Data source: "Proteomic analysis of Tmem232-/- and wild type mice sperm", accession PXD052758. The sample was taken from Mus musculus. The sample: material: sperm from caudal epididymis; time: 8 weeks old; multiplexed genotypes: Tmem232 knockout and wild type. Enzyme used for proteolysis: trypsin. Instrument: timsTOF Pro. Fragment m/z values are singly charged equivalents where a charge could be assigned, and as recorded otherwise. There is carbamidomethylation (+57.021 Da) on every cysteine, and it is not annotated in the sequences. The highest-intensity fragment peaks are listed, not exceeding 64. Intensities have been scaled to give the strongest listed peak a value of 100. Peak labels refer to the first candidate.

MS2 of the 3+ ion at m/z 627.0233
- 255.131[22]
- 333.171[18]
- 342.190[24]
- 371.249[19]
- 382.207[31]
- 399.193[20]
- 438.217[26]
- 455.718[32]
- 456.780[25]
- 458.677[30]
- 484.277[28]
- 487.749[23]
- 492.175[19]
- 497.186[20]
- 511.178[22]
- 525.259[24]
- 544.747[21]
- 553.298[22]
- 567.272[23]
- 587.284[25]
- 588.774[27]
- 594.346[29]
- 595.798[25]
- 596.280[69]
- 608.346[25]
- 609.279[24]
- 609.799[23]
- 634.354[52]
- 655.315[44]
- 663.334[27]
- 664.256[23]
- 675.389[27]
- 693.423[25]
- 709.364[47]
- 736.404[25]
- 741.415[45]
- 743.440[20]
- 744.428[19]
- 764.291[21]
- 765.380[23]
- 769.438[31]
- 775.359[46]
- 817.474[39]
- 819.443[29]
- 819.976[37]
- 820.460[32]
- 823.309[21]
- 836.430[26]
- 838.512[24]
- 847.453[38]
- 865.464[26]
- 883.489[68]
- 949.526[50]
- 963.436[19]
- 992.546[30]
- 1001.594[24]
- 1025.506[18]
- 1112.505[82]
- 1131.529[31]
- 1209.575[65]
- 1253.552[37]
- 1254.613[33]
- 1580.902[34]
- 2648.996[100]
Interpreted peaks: 817.474 [y8] | 1001.594 [y10 +AL] | 634.354 [y12(2+) +HE] | 741.415 [y14(2+) +TL] | 1580.902 [y15 +V] | 883.489 [y18(2+) +GAG] | 456.780 [y9-H2O(2+)]
Likeliest peptide: IGAGVTLHEALAAAESLKK, probability 90%
Mods: none | Molecular formula: C83H143N23O26 | Mass error: -5.0 ppm | Share of listed intensity explained: 14% | From protein: Transketolase (Tkt, P40142) | Residues: 506-524 | Taxon: Mus musculus | Cleavage: one end was not made by the enzyme | Stretches of unproven order: G2-G4, T6-L7, H8-E9, A10-L11, A12-K19